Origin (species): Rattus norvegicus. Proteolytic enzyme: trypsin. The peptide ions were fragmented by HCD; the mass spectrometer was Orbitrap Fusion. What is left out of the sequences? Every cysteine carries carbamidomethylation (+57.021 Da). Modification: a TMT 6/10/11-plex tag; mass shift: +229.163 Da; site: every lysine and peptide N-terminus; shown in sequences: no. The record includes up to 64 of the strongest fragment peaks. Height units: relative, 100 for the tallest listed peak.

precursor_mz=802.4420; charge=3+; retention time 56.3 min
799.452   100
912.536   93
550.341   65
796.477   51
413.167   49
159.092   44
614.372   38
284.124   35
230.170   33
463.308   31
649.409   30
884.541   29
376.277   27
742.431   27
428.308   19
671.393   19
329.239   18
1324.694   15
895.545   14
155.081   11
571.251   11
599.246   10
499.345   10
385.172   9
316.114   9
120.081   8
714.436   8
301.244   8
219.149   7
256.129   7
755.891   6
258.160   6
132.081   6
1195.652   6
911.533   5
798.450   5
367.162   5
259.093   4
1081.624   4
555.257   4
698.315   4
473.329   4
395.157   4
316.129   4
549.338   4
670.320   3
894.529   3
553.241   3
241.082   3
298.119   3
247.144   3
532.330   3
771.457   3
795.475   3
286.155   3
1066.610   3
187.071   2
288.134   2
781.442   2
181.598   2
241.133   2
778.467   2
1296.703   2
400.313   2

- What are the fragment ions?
  376.277 -> y1 +K, 463.308 -> y2 +S, 550.341 -> y3 +S, 649.409 -> y4 +V, 796.477 -> y5 +F, 895.545 -> y6 +V, 1081.624 -> y7 +W, 329.239 -> b1 +V, 428.308 -> b2 +V, 499.345 -> b3 +A, 614.372 -> b4 +D, 671.393 -> b5 +G, 742.431 -> b6 +A, 799.452 -> b7 +G, 912.536 -> b8 +L, 1066.610 -> b10 +PG, 1195.652 -> b11 +E, 1324.694 -> b12 +E, 532.330 -> y3-H2O, 778.467 -> y5-H2O, 781.442 -> b7-H2O, 894.529 -> b8-H2O, 301.244 -> a1, 400.313 -> a2, 714.436 -> a6, 771.457 -> a7, 884.541 -> a8, 1296.703 -> a12, 155.081 -> int(PG), 187.071 -> int(AD), 219.149 -> int(VF-CO), 241.082 -> int(EE-H2O), 247.144 -> int(VF), 258.160 -> int(WV-CO), 259.093 -> int(EE), 284.124 -> int(PGE), 286.155 -> int(WV), 288.134 -> int(EW-CO), 298.119 -> int(EW-H2O), 316.114 -> int(GEE), 316.129 -> int(EW), 413.167 -> int(PGEE), 599.246 -> int(PGEEW), 698.315 -> int(PGEEWV), 120.081 -> immonium F, 159.092 -> immonium W, 230.170 -> cleaved tag

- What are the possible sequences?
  {"VVADGAGLPGEEWVFVSSK": "99%"}

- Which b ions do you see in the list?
  b1, b2, b3, b4, b5, b6, b7, b8, b10, b11 and b12.

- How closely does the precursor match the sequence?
  The calculated value is m/z 802.4421, and the resulting error is -0.1 ppm.

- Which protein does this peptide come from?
  GDP-L-fucose synthase (Gfus, G3V762), residues 26 to 44 (shared; other genes: 1).

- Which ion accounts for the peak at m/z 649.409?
  m/z 649.409 is labelled y4, which refers to the last 4 residues (VSSK), charge 1+.